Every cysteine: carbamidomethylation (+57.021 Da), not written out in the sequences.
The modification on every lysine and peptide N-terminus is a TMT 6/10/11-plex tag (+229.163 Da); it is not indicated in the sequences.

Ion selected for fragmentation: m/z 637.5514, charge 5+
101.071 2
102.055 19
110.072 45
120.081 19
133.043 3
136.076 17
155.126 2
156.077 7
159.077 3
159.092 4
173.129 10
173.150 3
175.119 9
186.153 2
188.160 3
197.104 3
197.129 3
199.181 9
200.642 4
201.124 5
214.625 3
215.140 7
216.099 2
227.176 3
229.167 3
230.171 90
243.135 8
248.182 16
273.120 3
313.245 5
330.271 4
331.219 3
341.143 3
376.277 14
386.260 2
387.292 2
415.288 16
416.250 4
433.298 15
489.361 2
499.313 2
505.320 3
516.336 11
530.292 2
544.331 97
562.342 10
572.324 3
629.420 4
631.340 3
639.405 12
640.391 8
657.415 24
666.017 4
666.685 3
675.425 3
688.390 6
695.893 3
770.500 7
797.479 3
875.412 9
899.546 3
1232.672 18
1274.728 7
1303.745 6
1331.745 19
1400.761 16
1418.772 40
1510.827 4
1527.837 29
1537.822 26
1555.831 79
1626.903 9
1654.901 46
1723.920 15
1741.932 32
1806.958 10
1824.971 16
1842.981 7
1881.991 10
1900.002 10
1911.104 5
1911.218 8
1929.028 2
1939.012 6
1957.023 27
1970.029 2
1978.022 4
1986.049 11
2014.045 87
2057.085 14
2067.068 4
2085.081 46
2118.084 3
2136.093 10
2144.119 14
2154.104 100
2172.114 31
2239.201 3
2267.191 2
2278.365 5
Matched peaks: nothing assigned
Candidate: unknown
Observed mass: 3182.721 Da

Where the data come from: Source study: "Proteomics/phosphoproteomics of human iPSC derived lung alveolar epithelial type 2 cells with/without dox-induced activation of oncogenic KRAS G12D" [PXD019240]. Organism(s): Homo sapiens. Experimental condition: strain: iPSC line with NKX2-1 GFP and SFTPC tdTomato reporters; material: iPSC-derived alveolar epithelial type 2 cells; genotype: doxycycline-inducible KRAS G12D in AAVS1; extract: whole proteome; tmt mix: doxycycline vs vehicle. Enzyme: trypsin. The spectra were recorded on Q Exactive HF-X. Processing: isotope clusters collapsed and converted to charge 1; other peaks left as measured.